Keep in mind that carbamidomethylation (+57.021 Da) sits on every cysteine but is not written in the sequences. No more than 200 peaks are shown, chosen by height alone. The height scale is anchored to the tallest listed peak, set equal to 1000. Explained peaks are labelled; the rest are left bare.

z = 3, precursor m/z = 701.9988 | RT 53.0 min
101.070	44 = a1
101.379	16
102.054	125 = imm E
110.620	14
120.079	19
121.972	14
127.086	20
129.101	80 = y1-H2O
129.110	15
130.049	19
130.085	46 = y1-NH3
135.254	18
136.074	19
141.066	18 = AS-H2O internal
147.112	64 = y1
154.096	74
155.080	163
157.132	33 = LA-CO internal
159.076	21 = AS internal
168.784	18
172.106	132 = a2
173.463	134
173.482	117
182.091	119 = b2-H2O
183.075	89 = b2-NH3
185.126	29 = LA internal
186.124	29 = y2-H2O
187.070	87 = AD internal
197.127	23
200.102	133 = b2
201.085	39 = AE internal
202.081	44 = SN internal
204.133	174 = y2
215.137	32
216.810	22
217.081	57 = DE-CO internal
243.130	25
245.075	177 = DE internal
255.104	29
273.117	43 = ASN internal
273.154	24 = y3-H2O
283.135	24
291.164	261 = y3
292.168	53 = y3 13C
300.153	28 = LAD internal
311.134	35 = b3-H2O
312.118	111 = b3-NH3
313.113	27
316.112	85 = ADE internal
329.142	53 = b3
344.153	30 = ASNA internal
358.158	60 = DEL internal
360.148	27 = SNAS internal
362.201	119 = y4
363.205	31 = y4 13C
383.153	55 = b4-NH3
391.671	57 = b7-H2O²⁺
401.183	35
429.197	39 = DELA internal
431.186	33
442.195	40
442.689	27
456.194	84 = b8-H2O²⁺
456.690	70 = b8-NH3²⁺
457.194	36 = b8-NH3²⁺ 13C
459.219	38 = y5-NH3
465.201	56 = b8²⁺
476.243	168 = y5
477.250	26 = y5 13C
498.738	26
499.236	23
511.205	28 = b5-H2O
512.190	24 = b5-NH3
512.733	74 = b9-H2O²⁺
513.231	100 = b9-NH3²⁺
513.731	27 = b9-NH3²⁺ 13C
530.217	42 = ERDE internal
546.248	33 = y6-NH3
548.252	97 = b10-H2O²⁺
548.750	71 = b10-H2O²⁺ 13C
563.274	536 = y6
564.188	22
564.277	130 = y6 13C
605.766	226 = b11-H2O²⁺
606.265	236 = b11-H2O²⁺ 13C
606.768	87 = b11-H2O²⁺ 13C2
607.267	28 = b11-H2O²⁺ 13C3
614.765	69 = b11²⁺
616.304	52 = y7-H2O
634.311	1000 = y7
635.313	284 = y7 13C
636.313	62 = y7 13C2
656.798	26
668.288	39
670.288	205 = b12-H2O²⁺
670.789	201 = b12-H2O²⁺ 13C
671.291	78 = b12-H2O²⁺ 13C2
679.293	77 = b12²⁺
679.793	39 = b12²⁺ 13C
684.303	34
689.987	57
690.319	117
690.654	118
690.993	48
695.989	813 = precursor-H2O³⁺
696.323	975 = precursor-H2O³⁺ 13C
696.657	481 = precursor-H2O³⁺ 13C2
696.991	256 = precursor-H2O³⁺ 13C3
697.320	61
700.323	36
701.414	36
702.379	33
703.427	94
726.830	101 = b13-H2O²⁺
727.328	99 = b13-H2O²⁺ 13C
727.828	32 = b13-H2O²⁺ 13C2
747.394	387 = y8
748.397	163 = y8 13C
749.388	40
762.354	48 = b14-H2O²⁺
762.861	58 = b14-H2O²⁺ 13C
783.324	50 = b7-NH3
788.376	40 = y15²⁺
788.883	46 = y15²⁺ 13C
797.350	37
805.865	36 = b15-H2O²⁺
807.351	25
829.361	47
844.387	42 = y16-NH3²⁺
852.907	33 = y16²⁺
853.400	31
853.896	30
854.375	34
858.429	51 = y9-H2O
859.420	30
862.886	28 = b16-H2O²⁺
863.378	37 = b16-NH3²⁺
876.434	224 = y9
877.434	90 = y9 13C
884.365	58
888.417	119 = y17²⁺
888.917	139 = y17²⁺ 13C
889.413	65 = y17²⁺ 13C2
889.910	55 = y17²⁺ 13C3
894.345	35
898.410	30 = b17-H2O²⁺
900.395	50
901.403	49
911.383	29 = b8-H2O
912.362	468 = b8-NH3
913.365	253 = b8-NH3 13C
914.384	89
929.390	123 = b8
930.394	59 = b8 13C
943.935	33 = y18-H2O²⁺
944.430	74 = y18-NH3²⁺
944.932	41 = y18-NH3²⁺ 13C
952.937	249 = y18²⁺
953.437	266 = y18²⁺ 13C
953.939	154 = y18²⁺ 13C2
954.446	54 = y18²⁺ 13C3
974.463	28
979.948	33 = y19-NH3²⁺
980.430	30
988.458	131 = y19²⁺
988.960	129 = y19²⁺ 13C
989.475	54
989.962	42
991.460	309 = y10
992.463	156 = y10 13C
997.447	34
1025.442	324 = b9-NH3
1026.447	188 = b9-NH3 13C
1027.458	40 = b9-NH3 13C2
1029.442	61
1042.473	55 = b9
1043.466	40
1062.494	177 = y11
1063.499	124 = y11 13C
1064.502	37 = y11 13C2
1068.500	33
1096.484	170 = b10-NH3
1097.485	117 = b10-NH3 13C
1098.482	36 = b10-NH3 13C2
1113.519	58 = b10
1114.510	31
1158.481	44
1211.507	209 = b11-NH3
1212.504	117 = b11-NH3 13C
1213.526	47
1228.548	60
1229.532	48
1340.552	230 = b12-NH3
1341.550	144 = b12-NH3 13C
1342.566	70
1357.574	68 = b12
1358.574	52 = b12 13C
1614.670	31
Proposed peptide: QAEAERDELADELASNASGK, 0.99
Modified residues: none
Chemical formula: C84H138N26O37
Theoretical neutral mass: 2102.9716 Da
Precursor error: +1.4 ppm
Explained intensity: 85%
Bond coverage: 17 of 19
Protein match: Myosin-11-like isoform X1 (ROHU_015601, A0A498NNZ3)
Protein positions: 1581-1600
Species: Labeo rohita
Measured neutral mass: 2102.975 Da

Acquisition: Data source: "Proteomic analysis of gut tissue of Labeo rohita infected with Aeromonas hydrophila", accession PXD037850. This sample is of Labeo rohita origin. The sample: material: intestine tissue; treatment: vehicle (PBS injection); time: 48 hours post infection. Digestion of the proteins employed trypsin. MS instrument: Orbitrap Fusion | fragmentation: HCD.